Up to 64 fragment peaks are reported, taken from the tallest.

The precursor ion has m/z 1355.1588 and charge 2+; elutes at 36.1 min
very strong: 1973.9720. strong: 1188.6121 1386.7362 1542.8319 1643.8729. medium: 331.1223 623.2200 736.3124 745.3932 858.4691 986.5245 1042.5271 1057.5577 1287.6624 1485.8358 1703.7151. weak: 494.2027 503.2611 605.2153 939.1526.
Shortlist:
- SQDYEIGDGTTGVVVMAGALLEQAER (99%)
Mods: none; Chemical formula: C114H185N31O43S; Calculated monoisotopic mass: 2708.2963 Da; Observed mass: 2708.303 Da; Order taken from the database: S1-D3, Y4-E5, G7-T10, G18-A19, L21-E22, Q23-R26
Peak assignments: b3 331.1223 | y4 503.2611 | b5-H2O 605.2153 | b5 623.2200 | b6 736.3124 | y6 745.3932 | y7 858.4691 | y9 986.5245 | y10 1057.5577 | y11 1188.6121 | y12 1287.6624 | y13 1386.7362 | y14 1485.8358 | y15 1542.8319 | y16 1643.8729 | y20 1973.9720

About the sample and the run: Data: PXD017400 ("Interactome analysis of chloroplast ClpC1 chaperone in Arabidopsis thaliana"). Organism(s): Arabidopsis thaliana. Conditions of this sample: material: rosette leaf, StrepTactin affinity eluate. Digestion enzyme: trypsin. MS/MS acquired on Q Exactive.